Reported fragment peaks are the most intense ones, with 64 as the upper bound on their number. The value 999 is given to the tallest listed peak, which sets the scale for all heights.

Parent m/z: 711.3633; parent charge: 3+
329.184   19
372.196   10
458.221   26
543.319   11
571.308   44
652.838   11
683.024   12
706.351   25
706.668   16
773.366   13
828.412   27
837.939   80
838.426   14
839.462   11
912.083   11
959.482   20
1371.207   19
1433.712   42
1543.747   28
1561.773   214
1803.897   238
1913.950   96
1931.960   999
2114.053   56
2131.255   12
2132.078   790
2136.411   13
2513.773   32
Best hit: SIQEIQELDK[hydroxyisobutyryl]DDESLRK
How sure: 0.35
Could also be: anything else (0.65)
Neutral mass: 2131.068 Da
Fragment assignments:
329.184   19 "b3"
372.196   10 "n/a"
458.221   26 "b4"
543.319   11 "n/a"
571.308   44 "b5"
652.838   11 "y10++"
683.024   12 "n/a"
706.351   25 "n/a"
706.668   16 "n/a"
773.366   13 "n/a"
828.412   27 "b7"
837.939   80 "y13++"
838.426   14 "n/a"
839.462   11 "n/a"
912.083   11 "n/a"
959.482   20 "n/a"
1371.207   19 "n/a"
1433.712   42 "y11"
1543.747   28 "y12-H2O"
1561.773   214 "y12"
1803.897   238 "y14"
1913.950   96 "y15-H2O"
1931.960   999 "y15"
2114.053   56 "n/a"
2131.255   12 "n/a"
2132.078   790 "parent"
2136.411   13 "n/a"
2513.773   32 "n/a"

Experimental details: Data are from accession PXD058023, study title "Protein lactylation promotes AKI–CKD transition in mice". organism=Mus musculus. The sample: material: kidney. Digestion enzyme: trypsin. Source instrument: timsTOF Pro. Note that fragments of known charge are reported as if singly charged.